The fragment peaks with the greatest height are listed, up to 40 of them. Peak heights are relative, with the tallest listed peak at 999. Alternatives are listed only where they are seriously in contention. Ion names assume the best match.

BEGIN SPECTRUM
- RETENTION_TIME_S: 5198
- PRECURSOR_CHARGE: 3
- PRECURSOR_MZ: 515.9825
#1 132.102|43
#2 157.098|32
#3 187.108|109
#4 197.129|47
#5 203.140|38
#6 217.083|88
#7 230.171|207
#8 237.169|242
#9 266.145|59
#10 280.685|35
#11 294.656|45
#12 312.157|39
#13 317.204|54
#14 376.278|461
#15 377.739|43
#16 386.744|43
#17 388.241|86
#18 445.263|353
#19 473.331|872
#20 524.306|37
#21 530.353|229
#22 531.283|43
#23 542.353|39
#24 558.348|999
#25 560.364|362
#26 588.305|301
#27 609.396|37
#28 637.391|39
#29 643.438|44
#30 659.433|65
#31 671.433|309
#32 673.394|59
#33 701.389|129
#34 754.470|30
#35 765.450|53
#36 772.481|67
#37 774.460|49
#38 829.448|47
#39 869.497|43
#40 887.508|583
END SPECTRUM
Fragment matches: 376.278 = y1 +K[TMT6plex], 473.331 = y2 +P, 237.169 = y2(2+), 560.364 = y3 +S, 280.685 = y3(2+), 659.433 = y4 +V, 774.460 = y5 +D, 317.204 = b1 +[TMT6plex]-S, 388.241 = b2 +A, 445.263 = b3 +G, 558.348 = b4 +L, 671.433 = b5 +L, 772.481 = b6 +T, 887.508 = b7 +D, 542.353 = y3-H2O, 754.470 = b6-H2O, 869.497 = b7-H2O, 530.353 = a4, 643.438 = a5, 187.108 = internal VS, 217.083 = internal TD, 230.171 = cleaved tag
Putative peptide: [TMT6plex]-SAGLLTDVSPK[TMT6plex]
Probability: 99%
Other contenders: -
Formula: C63[13C]8H122N14[15N]2O21
Bond coverage: 10 of 10
Precursor neutral mass: 1544.926 Da
Peptide ends: one end was not made by the enzyme

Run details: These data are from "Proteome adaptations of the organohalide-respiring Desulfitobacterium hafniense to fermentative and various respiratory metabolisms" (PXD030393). Taxonomy: Desulfitobacterium hafniense DCB-2. The sample: strain: DCB-2; material: cells; extract: OFF-Gel peptide fraction; fraction: 06. The protease here was trypsin. Tandem mass spectra were obtained on Orbitrap Fusion Lumos by means of HCD fragmentation.